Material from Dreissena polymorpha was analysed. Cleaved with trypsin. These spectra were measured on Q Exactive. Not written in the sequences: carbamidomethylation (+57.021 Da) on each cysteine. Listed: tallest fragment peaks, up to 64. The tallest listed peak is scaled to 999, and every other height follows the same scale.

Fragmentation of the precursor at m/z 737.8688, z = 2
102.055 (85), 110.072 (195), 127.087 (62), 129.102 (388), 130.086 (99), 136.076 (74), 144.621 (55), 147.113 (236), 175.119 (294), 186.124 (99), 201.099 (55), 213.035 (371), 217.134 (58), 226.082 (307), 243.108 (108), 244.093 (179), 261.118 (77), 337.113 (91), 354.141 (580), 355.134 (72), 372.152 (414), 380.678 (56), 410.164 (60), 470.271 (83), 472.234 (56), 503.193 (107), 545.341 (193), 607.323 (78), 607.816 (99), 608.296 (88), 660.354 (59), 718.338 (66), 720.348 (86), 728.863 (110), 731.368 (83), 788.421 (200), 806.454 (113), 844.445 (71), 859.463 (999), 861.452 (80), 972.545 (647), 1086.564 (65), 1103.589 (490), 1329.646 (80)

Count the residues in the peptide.
It has 12 residues.

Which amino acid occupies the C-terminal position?
K, that is, lysine.

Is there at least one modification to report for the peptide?
No, nothing to report.

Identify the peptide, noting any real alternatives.
ENQMIAQDRLEK
Conf.: secure

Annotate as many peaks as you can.
102.06: a1
129.10: y1-H2O
130.09: y1-NH3
147.11: y1
226.08: b2-H2O
243.11: internal-NQ
244.09: b2
354.14: b3-H2O
372.15: b3
503.19: b4
545.34: y4
607.32: y10-H2O 2+
607.82: y10-NH3 2+
728.86: precursor-H2O 2+
788.42: y6
859.46: y7
972.55: y8
1086.56: y9-NH3
1103.59: y9